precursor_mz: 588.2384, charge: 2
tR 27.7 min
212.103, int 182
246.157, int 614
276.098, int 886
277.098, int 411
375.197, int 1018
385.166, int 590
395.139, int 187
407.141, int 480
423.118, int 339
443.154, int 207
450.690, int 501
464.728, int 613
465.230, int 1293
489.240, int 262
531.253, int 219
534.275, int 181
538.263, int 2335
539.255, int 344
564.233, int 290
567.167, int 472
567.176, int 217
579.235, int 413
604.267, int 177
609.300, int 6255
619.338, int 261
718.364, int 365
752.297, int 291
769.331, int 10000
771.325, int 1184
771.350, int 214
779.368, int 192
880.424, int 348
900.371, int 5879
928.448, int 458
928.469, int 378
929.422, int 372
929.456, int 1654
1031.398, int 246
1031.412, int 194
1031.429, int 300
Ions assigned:
| m/z | ion |
|---|---|
| 246.157 | y2 |
| 276.098 | b3 |
| 375.197 | y3 |
| 385.166 | y6++ |
| 395.139 | int C(+57.02)AY |
| 407.141 | b4 |
| 423.118 | int MMC(+57.02) |
| 450.690 | y7++ |
| 538.263 | y4 |
| 567.176 | b5 |
| 579.235 | parent-H2O++ |
| 609.300 | y5 |
| 752.297 | y6-NH3 |
| 769.331 | y6 |
| 900.371 | y7 |
| 1031.412 | y8 |
Top candidate: SGMMC(+57.02)AYEAR
Estimated confidence: 99%
Competing matches: none
Elemental formula: C46H74N14O16S3
Calculated mass: 1174.4569 Da
Error: +4.5 ppm
Cleavages seen: 7 of 9
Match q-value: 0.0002
Order not fixed by the main ion series: S1-G2, A9-R10

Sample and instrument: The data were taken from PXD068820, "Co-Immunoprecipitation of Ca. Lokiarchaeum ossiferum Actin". The sample comes from Candidatus Lokiarchaeum ossiferum. Conditions of this sample: material: formaldehyde-crosslinked cell lysate; treatment: IgG beads (control); extract: immunoprecipitation, on-bead digest. Proteolytic enzyme: trypsin. Spectra from timsTOF HT.